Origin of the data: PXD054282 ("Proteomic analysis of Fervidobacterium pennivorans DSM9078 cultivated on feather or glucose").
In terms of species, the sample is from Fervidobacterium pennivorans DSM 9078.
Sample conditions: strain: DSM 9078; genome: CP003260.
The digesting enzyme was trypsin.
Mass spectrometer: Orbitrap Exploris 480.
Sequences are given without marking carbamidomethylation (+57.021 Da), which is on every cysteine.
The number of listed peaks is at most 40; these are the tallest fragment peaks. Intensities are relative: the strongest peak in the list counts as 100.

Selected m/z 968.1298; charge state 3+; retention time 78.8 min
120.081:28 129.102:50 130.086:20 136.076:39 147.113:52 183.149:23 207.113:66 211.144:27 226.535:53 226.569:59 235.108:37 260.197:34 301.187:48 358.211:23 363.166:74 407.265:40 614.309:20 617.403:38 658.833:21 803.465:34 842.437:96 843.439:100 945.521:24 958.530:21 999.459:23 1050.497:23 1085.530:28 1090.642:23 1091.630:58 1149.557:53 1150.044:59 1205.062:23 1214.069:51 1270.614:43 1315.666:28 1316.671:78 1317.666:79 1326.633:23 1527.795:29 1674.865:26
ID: AYQIEGAANEDGRGPSIWDVFSHTPGK
Assignment confidence: 0.90
Monoisotopic mass: 2901.3682 Da | Bonds covered: 7 of 26 | From protein: Beta-glucosidase (Ferpe_0040, H9U9K9) | Protein positions: 19-45 | Organism: Fervidobacterium pennivorans | Cleavage: one end was not made by the enzyme
Fragment matches:
immonium F 120.081
y1-H2O 129.102
y1-NH3 130.086
immonium Y 136.076
y1 147.113
a2 207.113
b2 235.108
y3 301.187
b3 363.166
y15++ 842.437
y22++ 1149.557
y23-H2O++ 1205.062
y23++ 1214.069
y24++ 1270.614